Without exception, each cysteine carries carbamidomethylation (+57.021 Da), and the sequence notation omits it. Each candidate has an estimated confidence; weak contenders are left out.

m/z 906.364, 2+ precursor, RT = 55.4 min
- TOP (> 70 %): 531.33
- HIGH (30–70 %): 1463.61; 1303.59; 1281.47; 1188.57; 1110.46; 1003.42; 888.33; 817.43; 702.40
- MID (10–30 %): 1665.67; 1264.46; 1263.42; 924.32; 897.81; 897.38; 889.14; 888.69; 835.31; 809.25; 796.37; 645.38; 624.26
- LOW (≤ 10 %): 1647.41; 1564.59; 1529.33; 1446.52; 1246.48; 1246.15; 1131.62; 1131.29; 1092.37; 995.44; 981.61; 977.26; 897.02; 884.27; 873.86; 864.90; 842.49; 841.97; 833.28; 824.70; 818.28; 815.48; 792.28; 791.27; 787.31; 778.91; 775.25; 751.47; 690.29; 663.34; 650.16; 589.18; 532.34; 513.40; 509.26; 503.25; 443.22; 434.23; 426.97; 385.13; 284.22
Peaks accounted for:
531.33 → y4
1281.47 → b12
1188.57 → y11
702.40 → y6
817.43 → y7
1003.42 → y9
888.33 → y8
1303.59 → y12
1463.61 → y13
1110.46 → b10
897.38 → parent-H2O++
624.26 → b5
1264.46 → b12-NH3
796.37 → y14++
809.25 → b7
645.38 → y5
1665.67 → b15
1263.42 → b12-H2O
924.32 → b8
977.26 → b9-H2O
663.34 → b6-H2O
995.44 → b9
824.70 → y15++
1564.59 → b14
509.26 → b4
434.23 → y3
1446.52 → y13-NH3
513.40 → y4-H2O
532.34 → y4 isotope
792.28 → b7-NH3
791.27 → b7-H2O
1131.62 → y10
1092.37 → b10-H2O
818.28 → y7 isotope
Best hit: YGQCDGQDADGNPWTK, firm, 99%
Mods: only the fixed ones
Chemical formula: C75H106N22O29S
Bond coverage: 15 of 15
Source protein: CBM1 domain-containing protein (AB1Y20_011155, A0AB34IL09)
Protein positions: 164-179
Species: Prymnesium parvum

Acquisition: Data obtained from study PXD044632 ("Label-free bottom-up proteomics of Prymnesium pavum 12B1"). Sample origin: Prymnesium parvum. Sample details: strain: 12B1; material: lyophilized cell pellet; extract: tryptic peptides (urea/SDS lysate). Digestion enzyme: trypsin. Recorded with CID fragmentation (instrument: Orbitrap Fusion). Fragment masses are of low resolution, good to about 0.5 m/z.